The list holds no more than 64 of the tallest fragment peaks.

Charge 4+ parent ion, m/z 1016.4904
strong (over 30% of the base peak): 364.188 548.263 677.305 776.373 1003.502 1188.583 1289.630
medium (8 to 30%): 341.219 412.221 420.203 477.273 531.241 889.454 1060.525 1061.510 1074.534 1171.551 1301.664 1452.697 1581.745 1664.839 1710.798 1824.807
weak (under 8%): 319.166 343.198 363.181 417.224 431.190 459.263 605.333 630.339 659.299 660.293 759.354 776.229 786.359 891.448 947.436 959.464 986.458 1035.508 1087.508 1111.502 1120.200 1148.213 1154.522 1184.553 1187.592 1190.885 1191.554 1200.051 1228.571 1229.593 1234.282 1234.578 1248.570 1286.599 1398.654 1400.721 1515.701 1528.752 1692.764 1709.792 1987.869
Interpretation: TYVLQTSQNPYRVNPEGKYDQEYTNANIVEQGMGR (prob. 99%)
Chemical formula: C175H268N50O60S; Intensity explained: 80%; Source protein: Putative monohem cytochrome c (NITMOv2_3641, A0A0K2GGE8); Measured neutral mass: 4061.932 Da; Order not shown by the fragments: T1-V3, T6-N9, P10-N14, P15-K18, M33-R35
Peak annotations:
int. VLQ: 341.219
int. LQT: 343.198
y3: 363.181
b3: 364.188
int. PEGK: 412.221
int. PYR: 417.224
y4: 420.203
int. TSQN: 431.190
b4-H2O: 459.263
b4: 477.273
y5-NH3: 531.241
y5: 548.263
b5: 605.333
int. PYRVN: 630.339
y6-H2O: 659.299
y6: 677.305
y7-NH3: 759.354
y7: 776.373
y8: 889.454
y9: 1003.502
b9: 1035.508
y10: 1074.534
y11-NH3: 1171.551
y11: 1188.583
y21++: 1200.051
y22-NH3++: 1248.570
y12: 1289.630
y13: 1452.697
y14: 1581.745
b14: 1664.839
y15-NH3: 1692.764
y15: 1709.792
y15 isotope: 1710.798
y16: 1824.807
y17: 1987.869

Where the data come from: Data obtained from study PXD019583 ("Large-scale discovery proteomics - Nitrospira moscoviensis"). The specimen is from Nitrospira moscoviensis. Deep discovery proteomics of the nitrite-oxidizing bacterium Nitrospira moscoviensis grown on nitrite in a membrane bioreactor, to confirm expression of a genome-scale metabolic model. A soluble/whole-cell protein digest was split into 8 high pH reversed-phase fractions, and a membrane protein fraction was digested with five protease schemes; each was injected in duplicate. Sample details: strain: M-1; genome: NZ_CP011801.1; material: cells; medium: NOB mineral salts medium with nitrite; setting: membrane bioreactor, steady state; extract: membrane protein fraction (DDM solubilised). Proteolysis was carried out with trypsin. Run on Q Exactive.